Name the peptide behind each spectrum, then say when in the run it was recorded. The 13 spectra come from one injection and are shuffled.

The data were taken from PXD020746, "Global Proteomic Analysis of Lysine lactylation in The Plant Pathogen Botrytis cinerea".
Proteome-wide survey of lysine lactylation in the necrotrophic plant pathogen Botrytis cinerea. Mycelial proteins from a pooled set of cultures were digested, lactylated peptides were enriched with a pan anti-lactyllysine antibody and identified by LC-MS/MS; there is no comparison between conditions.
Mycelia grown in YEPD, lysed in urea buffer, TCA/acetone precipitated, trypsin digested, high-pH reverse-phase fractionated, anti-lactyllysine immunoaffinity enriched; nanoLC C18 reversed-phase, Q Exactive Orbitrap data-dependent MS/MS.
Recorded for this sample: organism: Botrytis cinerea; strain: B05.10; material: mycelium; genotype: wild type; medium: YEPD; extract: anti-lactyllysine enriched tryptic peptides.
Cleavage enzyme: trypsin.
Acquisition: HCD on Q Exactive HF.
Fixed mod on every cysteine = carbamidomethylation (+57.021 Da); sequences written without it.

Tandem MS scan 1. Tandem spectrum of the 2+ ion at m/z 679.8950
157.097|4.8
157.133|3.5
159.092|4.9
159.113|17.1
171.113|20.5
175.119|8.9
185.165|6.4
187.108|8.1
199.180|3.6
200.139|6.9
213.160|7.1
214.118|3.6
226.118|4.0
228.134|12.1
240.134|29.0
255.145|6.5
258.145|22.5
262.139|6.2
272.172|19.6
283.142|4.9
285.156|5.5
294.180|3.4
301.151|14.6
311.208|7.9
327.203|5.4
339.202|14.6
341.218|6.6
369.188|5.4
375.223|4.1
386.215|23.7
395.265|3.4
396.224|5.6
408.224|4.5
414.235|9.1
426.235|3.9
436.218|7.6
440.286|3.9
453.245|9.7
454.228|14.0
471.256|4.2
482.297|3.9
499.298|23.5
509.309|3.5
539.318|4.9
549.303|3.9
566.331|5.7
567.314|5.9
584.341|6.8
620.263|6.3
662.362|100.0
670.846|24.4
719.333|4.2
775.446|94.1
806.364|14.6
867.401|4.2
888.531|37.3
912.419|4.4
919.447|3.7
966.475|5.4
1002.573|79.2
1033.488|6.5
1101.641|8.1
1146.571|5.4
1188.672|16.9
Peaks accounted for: 175.119 [y1 +R] | 272.172 [y2 +P] | 386.215 [y3 +N] | 499.298 [y4 +I] | 662.362 [y5 +Y] | 775.446 [y6 +I] | 888.531 [y7 +L] | 1002.573 [y8 +N] | 1101.641 [y9 +V] | 1188.672 [y10 +S] | 171.113 [b2 +GI] | 258.145 [b3 +S] | 471.256 [b5 +VN] | 584.341 [b6 +L] | 255.145 [y2-NH3] | 369.188 [y3-NH3] | 240.134 [b3-H2O] | 339.202 [b4-H2O] | 453.245 [b5-H2O] | 454.228 [b5-NH3] | 566.331 [b6-H2O] | 567.314 [b6-NH3] | 159.113 [int. SV-CO] | 187.108 [int. SV] | 200.139 [int. NL-CO] | 214.118 [int. VN] | 228.134 [int. NL] | 283.142 [int. SVN-H2O] | 301.151 [int. SVN] | 327.203 [int. VNL] | 341.218 [int. NLI] | 414.235 [int. ISVN] | 440.286 [int. VNLI]
Suggested sequence: GISVNLIYINPR (prob. 0.99)
tR = 53.4 min

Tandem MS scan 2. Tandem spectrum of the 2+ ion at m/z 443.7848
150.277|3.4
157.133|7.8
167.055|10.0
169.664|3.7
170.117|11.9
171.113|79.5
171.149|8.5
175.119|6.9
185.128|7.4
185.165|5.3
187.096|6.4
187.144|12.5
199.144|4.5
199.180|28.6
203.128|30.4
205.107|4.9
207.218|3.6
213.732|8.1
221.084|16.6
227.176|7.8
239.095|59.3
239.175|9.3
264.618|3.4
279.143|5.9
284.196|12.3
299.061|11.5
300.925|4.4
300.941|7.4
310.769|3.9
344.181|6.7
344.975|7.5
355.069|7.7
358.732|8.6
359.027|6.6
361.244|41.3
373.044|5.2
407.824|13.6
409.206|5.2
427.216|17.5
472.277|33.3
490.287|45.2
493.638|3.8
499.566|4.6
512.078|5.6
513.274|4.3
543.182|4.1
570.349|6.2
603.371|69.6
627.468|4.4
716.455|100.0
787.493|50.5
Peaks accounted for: 361.244 [y3 +TLK] | 490.287 [y4 +E] | 603.371 [y5 +I] | 716.455 [y6 +L] | 358.732 [y6++] | 787.493 [y7 +A] | 171.113 [b2 +VA] | 284.196 [b3 +L] | 472.277 [y4-H2O] | 157.133 [int. AL-CO] | 185.128 [int. AL] | 199.180 [int. LI-CO] | 227.176 [int. LI] | 344.181 [int. IET]
Suggested sequence: VALIETLK (prob. 0.98)
tR = 30.9 min

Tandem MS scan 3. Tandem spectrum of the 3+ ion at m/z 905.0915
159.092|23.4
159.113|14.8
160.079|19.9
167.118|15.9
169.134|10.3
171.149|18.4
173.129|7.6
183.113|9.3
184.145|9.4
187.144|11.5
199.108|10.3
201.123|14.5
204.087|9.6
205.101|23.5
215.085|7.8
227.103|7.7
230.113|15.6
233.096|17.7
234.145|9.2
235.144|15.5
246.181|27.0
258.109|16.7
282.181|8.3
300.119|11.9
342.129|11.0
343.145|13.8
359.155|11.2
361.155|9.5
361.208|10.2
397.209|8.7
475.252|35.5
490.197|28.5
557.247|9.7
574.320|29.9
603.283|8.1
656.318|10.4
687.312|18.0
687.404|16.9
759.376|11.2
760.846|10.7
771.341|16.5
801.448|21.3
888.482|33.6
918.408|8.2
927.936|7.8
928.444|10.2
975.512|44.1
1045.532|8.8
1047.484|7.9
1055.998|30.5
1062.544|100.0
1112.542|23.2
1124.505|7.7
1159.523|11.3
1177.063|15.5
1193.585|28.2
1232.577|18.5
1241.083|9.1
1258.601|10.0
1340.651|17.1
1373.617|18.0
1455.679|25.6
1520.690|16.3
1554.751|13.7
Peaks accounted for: 246.181 [y2 +VK] | 361.208 [y3 +D] | 475.252 [y4 +N] | 574.320 [y5 +V] | 687.404 [y6 +L] | 801.448 [y7 +N] | 888.482 [y8 +S] | 975.512 [y9 +S] | 1062.544 [y10 +S] | 1193.585 [y11 +M] | 1340.651 [y12 +F] | 1455.679 [y13 +D] | 1554.751 [y14 +V] | 927.936 [y16++ +HY] | 1055.998 [y19++ +GAQ] | 1112.542 [y20++ +L] | 1177.063 [y21++ +E] | 1241.083 [y22++ +Q] | 233.096 [b2 +MT] | 361.155 [b3 +Q] | 490.197 [b4 +E] | 603.283 [b5 +L] | 1159.523 [b10] | 1258.601 [b11 +V] | 1373.617 [b12 +D] | 687.312 [b12++] | 1520.690 [b13 +F] | 760.846 [b13++] | 1047.484 [y19-NH3++] | 1232.577 [y22-NH3++] | 215.085 [b2-H2O] | 343.145 [b3-H2O] | 205.101 [a2] | 230.113 [int. TQ] | 258.109 [int. QE] | 359.155 [int. TQE] | 928.444 [y16++ isotope]
Suggested sequence: MTQELGAQHYVDFMSSSNLVNDVK (prob. 0.99)
tR = 52.3 min

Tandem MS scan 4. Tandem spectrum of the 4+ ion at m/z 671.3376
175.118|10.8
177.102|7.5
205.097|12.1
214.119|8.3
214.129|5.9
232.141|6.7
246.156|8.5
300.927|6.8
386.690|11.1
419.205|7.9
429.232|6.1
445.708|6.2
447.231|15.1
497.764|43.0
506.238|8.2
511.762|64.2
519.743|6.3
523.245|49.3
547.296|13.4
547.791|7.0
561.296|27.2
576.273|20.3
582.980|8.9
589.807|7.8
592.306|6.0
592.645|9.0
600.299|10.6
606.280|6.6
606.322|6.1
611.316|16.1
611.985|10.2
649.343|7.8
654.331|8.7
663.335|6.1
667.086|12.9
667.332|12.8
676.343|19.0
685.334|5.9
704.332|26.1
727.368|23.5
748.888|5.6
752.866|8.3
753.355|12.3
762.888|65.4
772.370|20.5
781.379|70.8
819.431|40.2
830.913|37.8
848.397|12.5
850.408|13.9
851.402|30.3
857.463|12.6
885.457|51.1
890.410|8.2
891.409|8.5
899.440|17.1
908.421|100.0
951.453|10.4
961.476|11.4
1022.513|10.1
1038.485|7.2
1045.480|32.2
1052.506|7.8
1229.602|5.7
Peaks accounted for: 175.118 [y1 +R] | 232.141 [y2 +G] | 447.231 [y4 +SQ] | 576.273 [y5 +E] | 704.332 [y6 +Q] | 851.402 [y7 +F] | 908.421 [y8 +G] | 1045.480 [y9 +H] | 523.245 [y9++] | 1229.602 [y11 +AL] | 752.866 [y13++ +FQ] | 781.379 [y14++ +G] | 830.913 [y15++ +V] | 899.440 [y16++ +H] | 419.205 [b3 +FDR] | 772.370 [b6 +PQQ] | 386.690 [b6++] | 885.457 [b7 +L] | 1022.513 [b8 +H] | 511.762 [b8++] | 561.296 [b9++ +V] | 589.807 [b10++ +G] | 663.335 [b11++ +F] | 727.368 [b12++ +Q] | 762.888 [b13++ +A] | 819.431 [b14++ +L] | 592.306 [b15+++ +H] | 611.316 [b16+++ +G] | 214.129 [y2-H2O] | 890.410 [y8-H2O] | 445.708 [y8-H2O++] | 654.331 [b11-H2O++] | 857.463 [a7] | 667.086 [parent-NH3++++] | 177.102 [int. GF-CO] | 205.097 [int. GF] | 592.645 [b15+++ isotope] | 667.332 [parent-NH3++++ isotope] | 891.409 [y8-H2O isotope]
Suggested sequence: FDRPQQLHVGFQALHGFQESQGR (prob. 0.99)
Likely co-fragmented peptide: KPGECIYITTSSGIMEAR, charge 3, m/z 671.66; its peaks: 246.156 [y2] | 506.238 [y4] | 676.343 [y6] | 685.334 [b6] | 848.397 [b7] | 850.408 [y8] | 951.453 [y9] | 961.476 [b8] | 1052.506 [y10]
tR = 37.5 min

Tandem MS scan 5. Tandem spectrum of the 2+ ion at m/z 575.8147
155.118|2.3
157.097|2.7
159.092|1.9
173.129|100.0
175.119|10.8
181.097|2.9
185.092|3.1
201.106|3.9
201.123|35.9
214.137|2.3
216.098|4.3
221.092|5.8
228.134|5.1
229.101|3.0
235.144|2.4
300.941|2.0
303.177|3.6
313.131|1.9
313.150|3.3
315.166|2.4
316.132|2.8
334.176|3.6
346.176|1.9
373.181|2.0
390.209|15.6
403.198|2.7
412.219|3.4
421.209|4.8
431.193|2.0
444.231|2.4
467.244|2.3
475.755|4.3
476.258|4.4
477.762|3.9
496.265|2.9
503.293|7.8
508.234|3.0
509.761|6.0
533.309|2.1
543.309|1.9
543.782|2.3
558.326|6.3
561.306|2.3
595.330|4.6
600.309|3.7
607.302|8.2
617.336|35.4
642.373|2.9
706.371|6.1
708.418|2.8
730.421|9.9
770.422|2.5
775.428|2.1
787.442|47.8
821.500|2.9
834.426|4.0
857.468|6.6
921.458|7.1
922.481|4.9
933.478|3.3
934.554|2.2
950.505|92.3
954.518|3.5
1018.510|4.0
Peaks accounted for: 175.119 [y1 +R] | 303.177 [y2 +Q] | 390.209 [y3 +S] | 503.293 [y4 +L] | 617.336 [y5 +N] | 730.421 [y6 +I] | 787.442 [y7 +G] | 950.505 [y8 +Y] | 475.755 [y8++] | 201.123 [b2 +TV] | 421.209 [b4 +YG] | 373.181 [y3-NH3] | 600.309 [y5-NH3] | 770.422 [y7-NH3] | 933.478 [y8-NH3] | 467.244 [y8-NH3++] | 346.176 [b3-H2O] | 403.198 [b4-H2O] | 173.129 [a2] | 216.098 [int. SQ] | 221.092 [int. YG] | 228.134 [int. IN] | 315.166 [int. NLS] | 334.176 [int. YGI] | 476.258 [y8++ isotope]
Suggested sequence: TVYGINLSQR (prob. 0.99)
Likely co-fragmented peptide: MPSQVVWM(+15.99)R, charge 2, m/z 575.28; its peaks: 229.101 [b2] | 316.132 [b3] | 508.234 [y3] | 607.302 [y4] | 706.371 [y5] | 834.426 [y6] | 921.458 [y7] | 1018.510 [y8]
tR = 35.8 min

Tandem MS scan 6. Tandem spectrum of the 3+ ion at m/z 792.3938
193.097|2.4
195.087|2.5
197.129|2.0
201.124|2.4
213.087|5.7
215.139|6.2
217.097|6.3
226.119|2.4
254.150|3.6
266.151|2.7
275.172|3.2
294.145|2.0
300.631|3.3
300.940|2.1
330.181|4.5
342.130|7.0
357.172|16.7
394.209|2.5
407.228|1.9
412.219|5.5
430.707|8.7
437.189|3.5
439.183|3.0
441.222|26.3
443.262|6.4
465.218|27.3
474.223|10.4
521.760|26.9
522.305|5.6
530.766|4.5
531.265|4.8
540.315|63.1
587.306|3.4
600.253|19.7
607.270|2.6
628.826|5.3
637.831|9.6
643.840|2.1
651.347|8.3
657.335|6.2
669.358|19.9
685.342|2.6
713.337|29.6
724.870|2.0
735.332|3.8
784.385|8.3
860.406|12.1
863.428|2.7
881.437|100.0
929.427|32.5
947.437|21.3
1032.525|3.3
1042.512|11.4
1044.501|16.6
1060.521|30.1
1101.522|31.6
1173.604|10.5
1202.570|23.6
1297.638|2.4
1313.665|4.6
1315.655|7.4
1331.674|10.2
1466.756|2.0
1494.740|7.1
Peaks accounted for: 275.172 [y3 +GAK] | 443.262 [y5 +PA] | 540.315 [y6 +P] | 669.358 [y7 +E] | 784.385 [y8 +D] | 881.437 [y9 +P] | 441.222 [y9++] | 1044.501 [y10 +Y] | 1101.522 [y11 +G] | 1202.570 [y12 +T] | 1315.655 [y13 +L] | 195.087 [b2 +HG] | 437.189 [b5 +GAN] | 600.253 [b6 +Y] | 300.631 [b6++] | 713.337 [b7 +I] | 357.172 [b7++] | 860.406 [b8 +F] | 430.707 [b8++] | 947.437 [b9 +S] | 474.223 [b9++] | 1060.521 [b10 +L] | 530.766 [b10++] | 1173.604 [b11 +L] | 587.306 [b11++] | 637.831 [b12++ +T] | 1331.674 [b13 +G] | 1494.740 [b14 +Y] | 201.124 [y2-NH3] | 651.347 [y7-H2O] | 863.428 [y9-H2O] | 1297.638 [y13-H2O] | 929.427 [b9-H2O] | 465.218 [b9-H2O++] | 1042.512 [b10-H2O] | 521.760 [b10-H2O++] | 628.826 [b12-H2O++] | 1313.665 [b13-H2O] | 657.335 [b13-H2O++] | 685.342 [a7] | 1032.525 [a10] | 197.129 [int. LT-H2O] | 213.087 [int. PD] | 215.139 [int. LT] | 226.119 [int. PAG] | 266.151 [int. PPA] | 342.130 [int. PDE] | 394.209 [int. PPAGA] | 439.183 [int. PDEP] | 607.270 [int. PDEPPA] | 531.265 [b10++ isotope]
Suggested sequence: HGGANYIFSLLTGYPDEPPAGAK (prob. 0.99)
tR = 59.1 min

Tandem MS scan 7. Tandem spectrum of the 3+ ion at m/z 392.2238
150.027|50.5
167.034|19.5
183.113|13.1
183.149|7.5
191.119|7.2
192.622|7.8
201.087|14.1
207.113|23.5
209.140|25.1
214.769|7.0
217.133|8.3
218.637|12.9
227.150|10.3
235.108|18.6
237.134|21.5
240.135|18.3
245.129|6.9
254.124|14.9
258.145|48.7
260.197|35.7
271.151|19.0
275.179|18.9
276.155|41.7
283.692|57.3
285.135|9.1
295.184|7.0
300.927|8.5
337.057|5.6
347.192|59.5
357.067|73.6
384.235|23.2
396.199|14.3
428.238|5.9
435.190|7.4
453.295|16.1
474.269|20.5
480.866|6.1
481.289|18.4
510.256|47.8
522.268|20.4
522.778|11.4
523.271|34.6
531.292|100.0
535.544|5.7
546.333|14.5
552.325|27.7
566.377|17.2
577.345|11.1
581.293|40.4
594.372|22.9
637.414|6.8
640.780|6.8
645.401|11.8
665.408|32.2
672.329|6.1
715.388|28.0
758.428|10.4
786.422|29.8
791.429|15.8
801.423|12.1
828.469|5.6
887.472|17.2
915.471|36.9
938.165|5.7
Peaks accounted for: 276.155 [y2 +EK] | 347.192 [y3 +A] | 510.256 [y4 +Y] | 581.293 [y5 +A] | 791.429 [y7 +PL] | 474.269 [y8++ +R] | 531.292 [y9++ +N] | 384.235 [b3 +LNR] | 192.622 [b3++] | 481.289 [b4 +P] | 594.372 [b5 +L] | 665.408 [b6 +A] | 828.469 [b7 +Y] | 258.145 [y2-H2O] | 522.778 [y9-NH3++] | 577.345 [b5-NH3] | 453.295 [a4] | 566.377 [a5] | 637.414 [a6] | 435.190 [int. AYAE]
Suggested sequence: LNRPLAYAEK (prob. 0.99)
tR = 18.6 min

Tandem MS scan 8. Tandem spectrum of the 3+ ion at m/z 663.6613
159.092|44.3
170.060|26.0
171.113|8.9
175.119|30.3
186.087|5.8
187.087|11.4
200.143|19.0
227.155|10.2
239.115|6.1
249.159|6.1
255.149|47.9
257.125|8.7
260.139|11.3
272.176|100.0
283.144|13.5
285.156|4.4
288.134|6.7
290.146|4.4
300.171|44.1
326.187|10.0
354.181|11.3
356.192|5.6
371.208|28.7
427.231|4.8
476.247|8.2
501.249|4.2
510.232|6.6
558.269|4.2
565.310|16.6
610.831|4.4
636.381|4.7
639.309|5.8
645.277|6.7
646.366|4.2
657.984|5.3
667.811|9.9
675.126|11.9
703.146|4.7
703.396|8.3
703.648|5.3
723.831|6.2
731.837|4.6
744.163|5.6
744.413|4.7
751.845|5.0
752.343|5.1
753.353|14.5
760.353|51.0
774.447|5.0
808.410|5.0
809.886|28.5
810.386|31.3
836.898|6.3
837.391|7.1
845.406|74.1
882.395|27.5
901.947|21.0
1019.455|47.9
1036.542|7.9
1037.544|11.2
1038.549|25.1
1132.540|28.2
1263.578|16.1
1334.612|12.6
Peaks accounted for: 175.119 [y1 +R] | 290.146 [y2 +D] | 476.247 [y4 +SV] | 639.309 [y5 +Y] | 753.353 [y6 +N] | 882.395 [y7 +E] | 1019.455 [y8 +H] | 510.232 [y8++] | 1132.540 [y9 +L] | 1263.578 [y10 +M] | 1334.612 [y11 +A] | 667.811 [y11++] | 731.837 [y12++ +Q] | 760.353 [y13++ +G] | 809.886 [y14++ +V] | 845.406 [y15++ +A] | 901.947 [y16++ +L] | 300.171 [b2 +WL] | 371.208 [b3 +A] | 751.845 [y13-NH3++] | 836.898 [y15-NH3++] | 272.176 [a2] | 657.984 [parent-NH3+++] | 171.113 [int. AV] | 186.087 [int. GQ] | 257.125 [int. GQA] | 285.156 [int. VGQ] | 356.192 [int. AVGQ] | 159.092 [immonium W] | 752.343 [y13-NH3++ isotope] | 810.386 [y14++ isotope]
Suggested sequence: WLAVGQAMLHENYSVDR (prob. 0.99)
tR = 45.4 min

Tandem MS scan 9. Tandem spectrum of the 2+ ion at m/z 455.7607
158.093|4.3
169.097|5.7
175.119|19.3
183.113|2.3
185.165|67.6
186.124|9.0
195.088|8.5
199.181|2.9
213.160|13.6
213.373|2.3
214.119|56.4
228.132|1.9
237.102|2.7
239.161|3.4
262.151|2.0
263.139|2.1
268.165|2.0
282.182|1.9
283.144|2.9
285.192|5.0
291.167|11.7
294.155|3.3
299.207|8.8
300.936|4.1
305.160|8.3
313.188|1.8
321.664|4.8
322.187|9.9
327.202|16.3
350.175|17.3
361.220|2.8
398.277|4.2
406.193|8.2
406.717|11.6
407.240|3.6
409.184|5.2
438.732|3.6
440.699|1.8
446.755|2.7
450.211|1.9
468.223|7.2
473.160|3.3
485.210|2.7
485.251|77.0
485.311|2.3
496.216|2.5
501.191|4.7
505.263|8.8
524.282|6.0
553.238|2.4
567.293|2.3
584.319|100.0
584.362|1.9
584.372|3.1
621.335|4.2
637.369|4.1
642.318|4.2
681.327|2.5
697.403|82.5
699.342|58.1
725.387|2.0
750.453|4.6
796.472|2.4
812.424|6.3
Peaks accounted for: 175.119 [y1 +R] | 322.187 [y2 +F] | 485.251 [y3 +Y] | 584.319 [y4 +V] | 697.403 [y5 +L] | 796.472 [y6 +V] | 214.119 [b3 +GGV] | 327.202 [b4 +L] | 158.093 [y1-NH3] | 305.160 [y2-NH3] | 468.223 [y3-NH3] | 567.293 [y4-NH3] | 186.124 [a3] | 299.207 [a4] | 446.755 [parent-H2O++] | 185.165 [int. VL-CO] | 213.160 [int. VL] | 263.139 [int. VY]
Suggested sequence: GGVLVYFR (prob. 0.99)
Likely co-fragmented peptide: MFSHILIYVSR, charge 3, m/z 455.92; its peaks: 262.151 [y2] | 361.220 [y3] | 524.282 [y4] | 637.369 [y5] | 750.453 [y6]
tR = 43.4 min

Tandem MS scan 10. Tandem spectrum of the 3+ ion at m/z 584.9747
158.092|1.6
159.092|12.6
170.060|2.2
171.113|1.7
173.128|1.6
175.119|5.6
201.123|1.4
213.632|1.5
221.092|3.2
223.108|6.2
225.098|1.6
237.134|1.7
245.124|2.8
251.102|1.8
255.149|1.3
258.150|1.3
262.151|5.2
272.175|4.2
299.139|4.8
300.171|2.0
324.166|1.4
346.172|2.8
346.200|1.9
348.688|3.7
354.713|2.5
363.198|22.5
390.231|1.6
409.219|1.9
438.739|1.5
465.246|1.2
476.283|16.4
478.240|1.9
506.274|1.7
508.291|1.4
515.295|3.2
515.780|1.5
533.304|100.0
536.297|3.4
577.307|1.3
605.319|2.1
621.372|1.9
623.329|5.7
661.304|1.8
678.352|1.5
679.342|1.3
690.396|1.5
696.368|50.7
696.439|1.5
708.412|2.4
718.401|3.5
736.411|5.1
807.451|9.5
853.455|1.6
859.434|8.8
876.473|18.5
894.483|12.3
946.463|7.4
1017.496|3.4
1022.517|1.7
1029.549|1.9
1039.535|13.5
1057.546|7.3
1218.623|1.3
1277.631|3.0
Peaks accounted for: 175.119 [y1 +R] | 262.151 [y2 +S] | 363.198 [y3 +T] | 476.283 [y4 +L] | 533.304 [y5 +G] | 696.368 [y6 +Y] | 348.688 [y6++] | 859.434 [y7 +Y] | 946.463 [y8 +S] | 1017.496 [y9 +A] | 300.171 [b2 +WL] | 536.297 [b4 +VH] | 623.329 [b5 +S] | 736.411 [b6 +I] | 807.451 [b7 +A] | 894.483 [b8 +S] | 1057.546 [b9 +Y] | 1277.631 [b11 +YG] | 158.092 [y1-NH3] | 245.124 [y2-NH3] | 346.172 [y3-NH3] | 515.295 [y5-H2O] | 258.150 [y5-H2O++] | 678.352 [y6-H2O] | 679.342 [y6-NH3] | 605.319 [b5-H2O] | 718.401 [b6-H2O] | 876.473 [b8-H2O] | 438.739 [b8-H2O++] | 1039.535 [b9-H2O] | 272.175 [a2] | 1029.549 [a9] | 171.113 [int. GL] | 173.128 [int. SI-CO] | 201.123 [int. SI] | 221.092 [int. YG] | 223.108 [int. SY-CO] | 225.098 [int. HS] | 237.134 [int. VH] | 251.102 [int. SY] | 324.166 [int. VHS] | 409.219 [int. HSIA] | 159.092 [immonium W]
Suggested sequence: WLVHSIASYYGLTSR (prob. 0.99)
tR = 48.3 min

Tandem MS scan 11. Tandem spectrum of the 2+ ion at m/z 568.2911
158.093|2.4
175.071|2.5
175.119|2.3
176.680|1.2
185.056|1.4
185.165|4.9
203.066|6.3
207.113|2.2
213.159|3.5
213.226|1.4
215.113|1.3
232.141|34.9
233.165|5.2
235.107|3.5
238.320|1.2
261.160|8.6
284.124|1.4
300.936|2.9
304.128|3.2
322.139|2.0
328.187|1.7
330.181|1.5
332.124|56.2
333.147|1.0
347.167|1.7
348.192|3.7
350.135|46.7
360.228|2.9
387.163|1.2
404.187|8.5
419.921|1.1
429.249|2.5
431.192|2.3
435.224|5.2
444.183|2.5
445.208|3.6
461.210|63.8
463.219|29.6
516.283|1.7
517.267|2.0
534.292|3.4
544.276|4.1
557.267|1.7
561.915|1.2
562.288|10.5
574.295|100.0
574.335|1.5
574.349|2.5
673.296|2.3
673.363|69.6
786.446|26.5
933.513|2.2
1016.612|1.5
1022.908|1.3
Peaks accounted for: 175.119 [y1 +R] | 232.141 [y2 +G] | 347.167 [y3 +D] | 404.187 [y4 +G] | 461.210 [y5 +G] | 574.295 [y6 +I] | 673.363 [y7 +V] | 786.446 [y8 +L] | 933.513 [y9 +F] | 203.066 [b2 +DS] | 350.135 [b3 +F] | 463.219 [b4 +L] | 562.288 [b5 +V] | 158.093 [y1-NH3] | 215.113 [y2-NH3] | 387.163 [y4-NH3] | 444.183 [y5-NH3] | 557.267 [y6-NH3] | 185.056 [b2-H2O] | 332.124 [b3-H2O] | 445.208 [b4-H2O] | 544.276 [b5-H2O] | 175.071 [a2] | 322.139 [a3] | 435.224 [a4] | 534.292 [a5] | 185.165 [int. LV-CO] | 207.113 [int. SF-CO] | 213.159 [int. LV] | 233.165 [int. FL-CO] | 235.107 [int. SF] | 261.160 [int. FL] | 330.181 [int. SFL-H2O] | 348.192 [int. SFL] | 360.228 [int. FLV]
Suggested sequence: DSFLVIGGDGR (prob. 0.99)
tR = 50.0 min

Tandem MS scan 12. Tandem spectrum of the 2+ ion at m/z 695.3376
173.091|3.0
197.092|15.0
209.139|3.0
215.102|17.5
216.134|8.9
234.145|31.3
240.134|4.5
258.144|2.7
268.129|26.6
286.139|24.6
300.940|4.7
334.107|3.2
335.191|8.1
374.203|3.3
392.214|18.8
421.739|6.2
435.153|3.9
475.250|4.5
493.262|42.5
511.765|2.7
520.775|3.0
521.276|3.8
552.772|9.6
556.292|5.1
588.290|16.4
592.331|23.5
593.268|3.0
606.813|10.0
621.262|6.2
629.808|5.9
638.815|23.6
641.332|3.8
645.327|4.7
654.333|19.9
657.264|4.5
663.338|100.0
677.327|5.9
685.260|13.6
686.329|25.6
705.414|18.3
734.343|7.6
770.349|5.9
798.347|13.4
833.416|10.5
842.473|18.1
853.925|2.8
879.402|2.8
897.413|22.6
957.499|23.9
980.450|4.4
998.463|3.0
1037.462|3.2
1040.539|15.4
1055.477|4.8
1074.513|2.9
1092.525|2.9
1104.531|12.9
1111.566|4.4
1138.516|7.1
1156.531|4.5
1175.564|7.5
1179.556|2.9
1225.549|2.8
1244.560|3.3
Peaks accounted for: 234.145 [y2 +SK] | 335.191 [y3 +T] | 392.214 [y4 +G] | 493.262 [y5 +T] | 592.331 [y6 +V] | 705.414 [y7 +L] | 842.473 [y8 +H] | 421.739 [y8++] | 957.499 [y9 +D] | 1104.531 [y10 +M(+15.99)] | 552.772 [y10++] | 1175.564 [y11 +A] | 588.290 [y11++] | 638.815 [y12++ +T] | 215.102 [b2 +(+42.01)-AT] | 286.139 [b3 +A] | 685.260 [b6 +M(+15.99)DH] | 798.347 [b7 +L] | 897.413 [b8 +V] | 998.463 [b9 +T] | 1055.477 [b10 +G] | 1156.531 [b11 +T] | 216.134 [y2-H2O] | 374.203 [y4-H2O] | 475.250 [y5-H2O] | 1040.539 [y10-CH4SO] | 520.775 [y10-CH4SO++] | 556.292 [y11-CH4SO++] | 606.813 [y12-CH4SO++] | 629.808 [y12-H2O++] | 197.092 [b2-H2O] | 268.129 [b3-H2O] | 621.262 [b6-CH4SO] | 734.343 [b7-CH4SO] | 833.416 [b8-CH4SO] | 879.402 [b8-H2O] | 980.450 [b9-H2O] | 1037.462 [b10-H2O] | 1092.525 [b11-CH4SO] | 1138.516 [b11-H2O] | 1179.556 [b12-CH4SO] | 1225.549 [b12-H2O] | 258.144 [a3] | 657.264 [a6] | 770.349 [a7] | 663.338 [parent-CH4SO++] | 686.329 [parent-H2O++] | 173.091 [int. TA] | 334.107 [int. AM(+15.99)D] | 435.153 [int. TAM(+15.99)D] | 521.276 [y10-CH4SO++ isotope]
Suggested sequence: (+42.01)-ATAM(+15.99)DHLVTGTSK (prob. 0.99)
tR = 25.4 min

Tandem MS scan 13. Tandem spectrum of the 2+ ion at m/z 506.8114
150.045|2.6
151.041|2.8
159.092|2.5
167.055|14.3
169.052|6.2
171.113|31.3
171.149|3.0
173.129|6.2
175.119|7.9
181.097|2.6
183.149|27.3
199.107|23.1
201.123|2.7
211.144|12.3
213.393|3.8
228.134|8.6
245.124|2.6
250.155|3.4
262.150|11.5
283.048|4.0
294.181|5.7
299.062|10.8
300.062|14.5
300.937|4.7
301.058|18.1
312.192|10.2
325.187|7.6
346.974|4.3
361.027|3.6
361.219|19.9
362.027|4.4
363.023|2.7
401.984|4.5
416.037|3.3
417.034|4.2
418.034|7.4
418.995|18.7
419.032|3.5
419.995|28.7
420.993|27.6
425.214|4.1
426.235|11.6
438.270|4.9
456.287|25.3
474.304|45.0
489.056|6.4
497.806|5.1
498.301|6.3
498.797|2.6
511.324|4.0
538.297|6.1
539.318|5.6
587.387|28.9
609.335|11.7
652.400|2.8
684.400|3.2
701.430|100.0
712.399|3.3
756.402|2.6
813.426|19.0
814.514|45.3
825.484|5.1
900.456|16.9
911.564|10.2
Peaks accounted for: 175.119 [y1 +R] | 262.150 [y2 +S] | 361.219 [y3 +V] | 474.304 [y4 +L] | 587.387 [y5 +I] | 701.430 [y6 +N] | 814.514 [y7 +I] | 911.564 [y8 +P] | 456.287 [y8++] | 199.107 [b2 +TP] | 312.192 [b3 +I] | 426.235 [b4 +N] | 539.318 [b5 +I] | 652.400 [b6 +L] | 245.124 [y2-NH3] | 684.400 [y6-NH3] | 181.097 [b2-H2O] | 294.181 [b3-H2O] | 171.113 [a2] | 511.324 [a5] | 497.806 [parent-H2O++] | 498.301 [parent-NH3++] | 183.149 [int. PI-CO] | 211.144 [int. PI] | 228.134 [int. IN] | 325.187 [int. PIN] | 438.270 [int. PINI]
Suggested sequence: TPINILVSR (prob. 0.99)
Likely co-fragmented peptide: LSGFALYSR, charge 2, m/z 507.27; its peaks: 201.123 [b2] | 425.214 [y3] | 538.297 [y4] | 609.335 [y5] | 756.402 [y6] | 813.426 [y7] | 900.456 [y8]
tR = 40.3 min